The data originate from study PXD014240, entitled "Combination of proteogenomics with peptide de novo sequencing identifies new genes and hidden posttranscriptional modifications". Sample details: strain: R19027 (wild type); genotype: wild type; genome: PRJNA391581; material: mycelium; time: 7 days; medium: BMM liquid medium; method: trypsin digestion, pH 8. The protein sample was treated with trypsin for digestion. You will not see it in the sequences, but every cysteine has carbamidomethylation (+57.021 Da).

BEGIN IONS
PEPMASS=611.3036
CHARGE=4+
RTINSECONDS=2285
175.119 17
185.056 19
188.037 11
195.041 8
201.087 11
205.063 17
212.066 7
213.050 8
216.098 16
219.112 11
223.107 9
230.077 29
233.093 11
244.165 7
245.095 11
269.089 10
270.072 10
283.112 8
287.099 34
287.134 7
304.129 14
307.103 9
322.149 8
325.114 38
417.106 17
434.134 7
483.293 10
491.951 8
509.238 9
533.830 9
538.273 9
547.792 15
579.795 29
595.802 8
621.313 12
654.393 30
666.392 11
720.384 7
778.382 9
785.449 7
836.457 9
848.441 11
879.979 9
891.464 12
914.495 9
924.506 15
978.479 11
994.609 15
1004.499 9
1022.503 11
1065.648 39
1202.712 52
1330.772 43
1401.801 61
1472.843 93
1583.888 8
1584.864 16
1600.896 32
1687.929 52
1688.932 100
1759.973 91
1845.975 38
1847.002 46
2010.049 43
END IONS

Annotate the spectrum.
175.119 y1 +R, 654.393 y6, 994.609 y9 +ALR, 1065.648 y10 +A, 1202.712 y11 +H, 1330.772 y12 +Q, 1401.801 y13 +A, 1472.843 y14 +A, 1600.896 y15 +Q, 1687.929 y16 +S, 879.979 y17 2+ +A, 1845.975 y18 +S, 230.077 b2 +DN, 287.099 b3 +G, 434.134 b4 +M[+15.9949], 1583.888 y15-NH3, 914.495 y18-H2O 2+, 212.066 b2-H2O, 213.050 b2-NH3, 269.089 b3-H2O, 270.072 b3-NH3, 417.106 b4-NH3, 205.063 internal GM[+15.9949], 216.098 internal SQ, 287.134 internal ASQ, 1688.932 y16 isotope

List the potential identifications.
DNGM[+15.9949]YSASQAAQHAALRPPLATR, 99%